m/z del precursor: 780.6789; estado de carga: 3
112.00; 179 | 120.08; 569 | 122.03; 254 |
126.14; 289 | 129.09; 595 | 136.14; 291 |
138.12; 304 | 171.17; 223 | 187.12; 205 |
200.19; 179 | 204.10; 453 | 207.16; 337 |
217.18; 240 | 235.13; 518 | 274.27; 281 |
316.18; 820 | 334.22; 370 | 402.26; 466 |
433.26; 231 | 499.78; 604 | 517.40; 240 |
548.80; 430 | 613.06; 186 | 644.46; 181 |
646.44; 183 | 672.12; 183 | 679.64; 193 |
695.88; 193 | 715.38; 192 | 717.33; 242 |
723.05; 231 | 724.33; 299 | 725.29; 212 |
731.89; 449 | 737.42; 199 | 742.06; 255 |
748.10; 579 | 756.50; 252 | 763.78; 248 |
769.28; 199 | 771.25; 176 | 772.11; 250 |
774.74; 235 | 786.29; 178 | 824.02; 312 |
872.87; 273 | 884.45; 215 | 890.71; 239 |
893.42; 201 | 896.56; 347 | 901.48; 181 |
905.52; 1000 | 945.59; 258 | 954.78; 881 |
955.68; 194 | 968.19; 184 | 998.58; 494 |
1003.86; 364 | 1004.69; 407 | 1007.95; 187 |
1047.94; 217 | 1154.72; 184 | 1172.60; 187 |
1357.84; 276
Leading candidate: FSVVYAKC(+57.02)DSSPDS(+79.97)AEDVRK [99%]
Modifications: carbamidomethylation on C8 and phosphorylation on S14
Monoisotopic mass: 2339.0141 Da
Explained intensity: 61%
Backbone bonds with an ion: 11 of 19
Organism: Homo sapiens
Precursor neutral mass: 2339.015 Da
Assignments:
112.00; 179 <n/a> | 120.08; 569 <imm F> | 122.03; 254 <n/a> |
126.14; 289 <n/a> | 129.09; 595 <y1-H2O> | 136.14; 291 <imm Y> |
138.12; 304 <n/a> | 171.17; 223 <n/a> | 187.12; 205 <n/a> |
200.19; 179 <n/a> | 204.10; 453 <n/a> | 207.16; 337 <a2> |
217.18; 240 <b2-H2O or b4^2+> | 235.13; 518 <b2> | 274.27; 281 <n/a> |
316.18; 820 <b3-H2O> | 334.22; 370 <b3> | 402.26; 466 <y3> |
433.26; 231 <b4> | 499.78; 604 <y9-H3PO4^2+> | 517.40; 240 <y4> |
548.80; 430 <y9^2+> | 613.06; 186 <n/a> | 644.46; 181 <y12-H3PO4^2+> |
646.44; 183 <y5> | 672.12; 183 <n/a> | 679.64; 193 <n/a> |
695.88; 193 <n/a> | 715.38; 192 <n/a> | 717.33; 242 <y6> |
723.05; 231 <n/a> | 724.33; 299 <y13-H3PO4^2+> | 725.29; 212 <n/a> |
731.89; 449 <y19^3+> | 737.42; 199 <n/a> | 742.06; 255 <n/a> |
748.10; 579 <precursor-H3PO4^3+> | 756.50; 252 <n/a> | 763.78; 248 <n/a> |
769.28; 199 <n/a> | 771.25; 176 <n/a> | 772.11; 250 <n/a> |
774.74; 235 <precursor-H2O^3+> | 786.29; 178 <y7-H3PO4> | 824.02; 312 <y15-H3PO4^2+> |
872.87; 273 <y15^2+> | 884.45; 215 <y7> | 890.71; 239 <n/a> |
893.42; 201 <n/a> | 896.56; 347 <n/a> | 901.48; 181 <y8-H3PO4> |
905.52; 1000 <y16-H3PO4^2+> | 945.59; 258 <y16-H2O^2+> | 954.78; 881 <y16^2+> |
955.68; 194 <n/a> | 968.19; 184 <n/a> | 998.58; 494 <y9-H3PO4> |
1003.86; 364 <y17^2+> | 1004.69; 407 <n/a> | 1007.95; 187 <n/a> |
1047.94; 217 <n/a> | 1154.72; 184 <n/a> | 1172.60; 187 <y11-H3PO4> |
1357.84; 276 <n/a>

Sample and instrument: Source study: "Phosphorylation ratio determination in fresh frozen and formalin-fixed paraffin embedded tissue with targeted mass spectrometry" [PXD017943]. Taxonomy: Homo sapiens. Sample conditions: material: formalin-fixed paraffin-embedded brain tissue; clinical group: glioblastoma multiforme. The instrument used was Orbitrap Fusion Lumos. Fragment m/z values are accurate only to about 0.5.